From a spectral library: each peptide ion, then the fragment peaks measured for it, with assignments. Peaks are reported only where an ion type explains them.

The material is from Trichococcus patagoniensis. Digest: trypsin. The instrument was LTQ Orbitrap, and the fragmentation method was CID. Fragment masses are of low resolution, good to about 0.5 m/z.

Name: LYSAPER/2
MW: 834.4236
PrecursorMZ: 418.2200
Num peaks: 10
136.17 4 Imm-Y
248.94 19 a2
271.25 2 y5-H2O++
276.87 35 b2
401.32 11 y3
409.22 100 parent-H2O++
472.12 6 y4
541.20 4 y5-H2O
559.31 79 y5
722.38 3 y6
Confidence: 98%

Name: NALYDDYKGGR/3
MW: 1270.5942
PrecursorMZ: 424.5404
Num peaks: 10
185.93 10 b2
281.14 10 b3-H2O
290.71 10 y5++
299.08 11 b3
399.25 8 y4-H2O
444.11 8 b4-H2O
487.32 56 y8++
543.70 100 y9++
559.20 2 b5-H2O
579.30 7 y10++
Confidence: 99%

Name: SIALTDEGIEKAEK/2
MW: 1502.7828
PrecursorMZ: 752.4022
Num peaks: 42
272.00 20 b3
347.22 8 y3
357.01 4 a4
366.95 3 b4-H2O
384.96 5 b4
452.12 3 y8++
457.28 3 y4-H2O
468.03 7 b5-H2O
475.40 12 y4
486.05 5 b5
560.31 7 y10++
583.00 8 b6-H2O
601.17 7 b6
616.96 38 y11++
652.17 91 y12++
712.38 6 b7-H2O
717.35 7 y6
730.04 9 b7
743.40 33 parent-H2O++
774.32 34 y7
775.37 8 y7 iso1
882.14 9 b9-H2O
885.34 11 y8-H2O
903.32 54 y8
904.47 20 y8 iso1
1000.31 4 y9-H2O
1018.25 50 y9
1019.36 12 y9 iso1
1029.14 8 b10
1101.33 8 y10-H2O
1119.40 100 y10
1120.47 30 y10 iso1
1157.27 12 b11
1228.50 12 b12
1229.50 4 b12 iso1
1232.53 23 y11
1233.54 7 y11 iso1
1285.41 6 y12-H2O
1303.73 29 y12
1339.57 4 b13-H2O
1357.32 23 b13
1358.39 19 b13 iso1
Confidence: 99%